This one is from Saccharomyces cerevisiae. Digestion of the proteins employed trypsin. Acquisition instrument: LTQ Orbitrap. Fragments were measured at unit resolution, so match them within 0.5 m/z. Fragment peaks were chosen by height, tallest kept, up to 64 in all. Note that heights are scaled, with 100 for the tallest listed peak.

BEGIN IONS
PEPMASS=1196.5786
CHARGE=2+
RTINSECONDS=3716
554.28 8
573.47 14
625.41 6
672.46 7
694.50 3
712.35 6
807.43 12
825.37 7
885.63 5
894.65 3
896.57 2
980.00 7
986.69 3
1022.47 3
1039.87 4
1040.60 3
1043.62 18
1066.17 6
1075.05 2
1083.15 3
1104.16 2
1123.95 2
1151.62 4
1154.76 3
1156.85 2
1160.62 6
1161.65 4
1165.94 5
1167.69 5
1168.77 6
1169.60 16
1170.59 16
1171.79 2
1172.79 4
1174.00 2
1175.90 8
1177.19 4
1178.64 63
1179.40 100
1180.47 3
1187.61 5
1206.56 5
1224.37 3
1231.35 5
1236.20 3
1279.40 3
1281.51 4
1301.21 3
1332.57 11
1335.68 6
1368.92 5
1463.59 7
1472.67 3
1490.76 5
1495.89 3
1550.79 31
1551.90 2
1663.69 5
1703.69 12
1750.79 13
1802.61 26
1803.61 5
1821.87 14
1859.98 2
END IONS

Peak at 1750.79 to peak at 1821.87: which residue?
Between the peaks lies a gap of 71.08, matching alanine (A), for which the residue mass is 71.04.

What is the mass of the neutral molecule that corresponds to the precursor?
Result 2391.143 Da; calc: (m/z − 1.00728) × 2.

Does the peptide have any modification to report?
No, none.

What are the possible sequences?
QGTFHASISQEYGTNVVGGTNPK
Confidence: high

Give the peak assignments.
y15 (1550.79); y11 (1043.62); b11-NH3 (1169.60); y6 (573.47); y18 (1821.87); y17 (1750.79); b16-NH3 (1703.69); b12-NH3 (1332.57); b5-NH3 (554.28); y19²⁺ (980.00); y7 (672.46); b8-NH3 (825.37); b6-NH3 (625.41); b7-NH3 (712.35); y13 (1335.68); y9 (885.63); precursor-H2O²⁺ (1187.61); y12 (1206.56); b14-NH3 (1490.76); b10-NH3 (1040.60); y10 (986.69); b18-NH3 (1859.98); y21²⁺ (1104.16); y15+i (1551.90)

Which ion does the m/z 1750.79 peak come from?
The peak at m/z 1750.79 is the ion y17, which here means the last 17 residues (SISQEYGTNVVGGTNPK), charge 1+.